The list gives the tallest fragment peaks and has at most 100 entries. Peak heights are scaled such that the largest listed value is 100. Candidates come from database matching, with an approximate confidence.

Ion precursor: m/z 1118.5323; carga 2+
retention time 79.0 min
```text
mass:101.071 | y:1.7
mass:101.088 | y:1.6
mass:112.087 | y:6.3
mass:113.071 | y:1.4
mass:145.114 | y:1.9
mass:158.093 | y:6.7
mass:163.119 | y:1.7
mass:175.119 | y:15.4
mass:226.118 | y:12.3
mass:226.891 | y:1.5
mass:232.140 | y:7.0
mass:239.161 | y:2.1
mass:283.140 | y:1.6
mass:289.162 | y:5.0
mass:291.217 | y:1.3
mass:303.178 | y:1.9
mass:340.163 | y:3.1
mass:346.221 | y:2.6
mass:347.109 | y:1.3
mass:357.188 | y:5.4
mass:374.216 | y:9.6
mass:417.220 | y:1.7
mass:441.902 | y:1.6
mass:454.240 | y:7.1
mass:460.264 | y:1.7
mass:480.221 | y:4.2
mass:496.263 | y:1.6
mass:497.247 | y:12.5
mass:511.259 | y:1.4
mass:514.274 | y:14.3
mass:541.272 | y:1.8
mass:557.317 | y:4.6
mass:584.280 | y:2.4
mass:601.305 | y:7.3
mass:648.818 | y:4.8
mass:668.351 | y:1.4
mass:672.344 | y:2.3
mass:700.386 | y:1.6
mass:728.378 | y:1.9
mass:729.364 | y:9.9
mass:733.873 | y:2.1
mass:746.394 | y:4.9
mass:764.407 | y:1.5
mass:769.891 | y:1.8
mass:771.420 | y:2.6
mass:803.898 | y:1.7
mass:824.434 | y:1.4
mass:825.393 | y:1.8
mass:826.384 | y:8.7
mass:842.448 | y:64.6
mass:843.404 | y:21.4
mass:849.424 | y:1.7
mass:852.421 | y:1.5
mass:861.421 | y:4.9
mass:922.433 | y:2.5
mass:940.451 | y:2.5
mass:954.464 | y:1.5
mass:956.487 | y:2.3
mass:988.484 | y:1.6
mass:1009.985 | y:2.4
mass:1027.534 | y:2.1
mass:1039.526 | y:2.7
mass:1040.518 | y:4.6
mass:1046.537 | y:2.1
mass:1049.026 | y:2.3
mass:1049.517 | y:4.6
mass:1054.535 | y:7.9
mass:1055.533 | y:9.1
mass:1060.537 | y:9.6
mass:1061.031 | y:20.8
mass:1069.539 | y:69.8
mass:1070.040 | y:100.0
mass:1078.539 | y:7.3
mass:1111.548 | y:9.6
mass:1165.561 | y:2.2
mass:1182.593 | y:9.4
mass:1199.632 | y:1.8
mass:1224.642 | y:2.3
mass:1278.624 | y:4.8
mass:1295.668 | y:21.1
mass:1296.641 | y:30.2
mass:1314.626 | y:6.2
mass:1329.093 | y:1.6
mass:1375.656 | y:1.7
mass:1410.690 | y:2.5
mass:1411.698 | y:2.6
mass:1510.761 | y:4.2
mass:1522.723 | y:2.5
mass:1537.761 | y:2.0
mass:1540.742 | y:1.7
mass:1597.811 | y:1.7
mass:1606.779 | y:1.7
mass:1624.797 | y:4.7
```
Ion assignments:
m/z 175.119: y1 +R
m/z 289.162: y3 +GG
m/z 417.220: y4 +Q
m/z 514.274: y5 +P
m/z 601.305: y6 +S
m/z 672.344: y7 +A
m/z 729.364: y8 +G
m/z 842.448: y9 +I
m/z 1054.535: y11 +PD
m/z 1111.548: y12 +G
m/z 1182.593: y13 +A
m/z 1295.668: y14 +L
m/z 1410.690: y15 +D
m/z 232.140: b1 +(itraq4)-S
m/z 303.178: b2 +A
m/z 374.216: b3 +A
m/z 158.093: y1-NH3
m/z 497.247: y5-NH3
m/z 584.280: y6-NH3
m/z 824.434: y9-H2O
m/z 940.451: y10-NH3
m/z 1165.561: y13-NH3
m/z 1522.723: y16-NH3
m/z 728.378: b6-H3PO4
m/z 843.404: b7-H3PO4
m/z 956.487: b8-H3PO4
m/z 1027.534: b9-H3PO4
m/z 1296.641: b12-H3PO4
m/z 648.818: b12-H3PO4++
m/z 733.873: b14-H3PO4++
m/z 1537.761: b15-H3PO4
m/z 1624.797: b16-H3PO4
m/z 346.221: a3
m/z 1069.539: precursor-H3PO4++
m/z 226.118: int PQ
m/z 283.140: int PQG
m/z 340.163: int PQGG
m/z 101.071: Q immonium
m/z 112.087: R-NH3 immonium
m/z 1055.533: y11 13C
m/z 1070.040: precursor-H3PO4++ 13C
m/z 1411.698: y15 13C
Likeliest peptide: (itraq4)-SAAS(ph)REDLAGPDIGASPQGGR
Estimated probability: 98%
Molecular formula: C85[13C]3H147N29[15N]O36P
Monoisotopic mass: 2235.0403 Da
Share of listed intensity explained: 75%
Backbone bonds with an ion: 16 of 20
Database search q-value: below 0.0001
Taxon: Mus musculus
Measured neutral mass: 2235.050 Da
Residues whose order the peaks leave open: S4-E6, P11-D12

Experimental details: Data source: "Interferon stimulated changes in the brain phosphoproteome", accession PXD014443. Organism(s): Mus musculus. Recorded for this sample: material: primary astrocytes; extract: singly phosphorylated peptides; fraction: 2. Peptides were generated by digestion with trypsin. Run on Q Exactive.